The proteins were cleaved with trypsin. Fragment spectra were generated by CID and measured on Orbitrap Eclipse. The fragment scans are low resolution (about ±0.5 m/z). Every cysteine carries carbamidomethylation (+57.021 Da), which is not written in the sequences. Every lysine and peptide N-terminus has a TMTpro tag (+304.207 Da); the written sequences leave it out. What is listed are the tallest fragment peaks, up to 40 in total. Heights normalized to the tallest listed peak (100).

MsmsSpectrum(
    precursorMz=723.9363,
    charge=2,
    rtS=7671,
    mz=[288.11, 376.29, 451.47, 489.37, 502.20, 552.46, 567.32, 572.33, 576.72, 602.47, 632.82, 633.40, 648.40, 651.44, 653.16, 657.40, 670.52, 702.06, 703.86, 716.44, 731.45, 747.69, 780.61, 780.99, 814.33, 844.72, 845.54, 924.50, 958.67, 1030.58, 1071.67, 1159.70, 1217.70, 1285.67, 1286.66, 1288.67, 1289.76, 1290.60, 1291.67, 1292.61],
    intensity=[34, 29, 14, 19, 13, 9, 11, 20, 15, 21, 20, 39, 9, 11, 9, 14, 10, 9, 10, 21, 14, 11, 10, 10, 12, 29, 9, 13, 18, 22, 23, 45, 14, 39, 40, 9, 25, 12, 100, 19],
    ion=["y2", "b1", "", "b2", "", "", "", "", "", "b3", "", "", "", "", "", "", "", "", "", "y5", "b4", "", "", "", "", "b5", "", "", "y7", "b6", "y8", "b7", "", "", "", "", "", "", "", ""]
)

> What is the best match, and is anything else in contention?
ALLELWELR
Assignment confidence: very strong, 99%
Alternatives: nothing close

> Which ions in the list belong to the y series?
y2, y5, y7 and y8.